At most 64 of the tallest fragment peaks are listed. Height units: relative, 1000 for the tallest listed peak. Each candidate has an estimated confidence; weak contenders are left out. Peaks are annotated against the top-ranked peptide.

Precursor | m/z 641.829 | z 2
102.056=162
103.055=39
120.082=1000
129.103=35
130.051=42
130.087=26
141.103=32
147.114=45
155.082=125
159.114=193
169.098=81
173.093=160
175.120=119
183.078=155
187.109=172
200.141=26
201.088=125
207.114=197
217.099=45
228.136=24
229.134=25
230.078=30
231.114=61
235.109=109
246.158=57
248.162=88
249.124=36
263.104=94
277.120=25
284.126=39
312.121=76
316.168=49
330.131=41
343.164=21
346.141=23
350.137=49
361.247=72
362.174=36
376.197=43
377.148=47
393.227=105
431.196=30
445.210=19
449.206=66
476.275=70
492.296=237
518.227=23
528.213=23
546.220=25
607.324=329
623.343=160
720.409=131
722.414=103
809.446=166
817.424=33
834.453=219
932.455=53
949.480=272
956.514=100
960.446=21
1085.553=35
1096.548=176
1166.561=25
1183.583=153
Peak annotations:
120.08	immonium F
159.11	a2
169.10	b2-H2O
175.12	y1
187.11	b2
200.14	internal NL-CO
207.11	internal SF-CO
217.10	internal SF-H2O
228.14	internal NL
229.13	y2-NH3
230.08	internal DN
235.11	internal SF
246.16	y2
263.10	internal FD
316.17	b3-H2O
343.16	internal DNL
350.14	internal SFD
362.17	internal DVF
376.20	y3-NH3
377.15	internal FDN
393.23	y3
431.20	b4-H2O
449.21	b4
492.30	y4
546.22	b5-NH3
607.32	y5
720.41	y6
817.42	y7-NH3
834.45	y7
932.46	y8-NH3
949.48	y8
1096.55	y9
1166.56	y10-NH3
1183.58	y10
Peptide: VSFDNLDVFAR
Match probability: 0.99
Calculated monoisotopic mass: 1281.6354 Da
Backbone bonds with an ion: 10 of 10
Residues whose order the peaks leave open: none

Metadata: This one is from Candida albicans. Experimental condition: material: isolated mitochondria; extract: FASP trypsin digest. The digestion used trypsin. Instrument: LTQ Orbitrap Elite, HCD.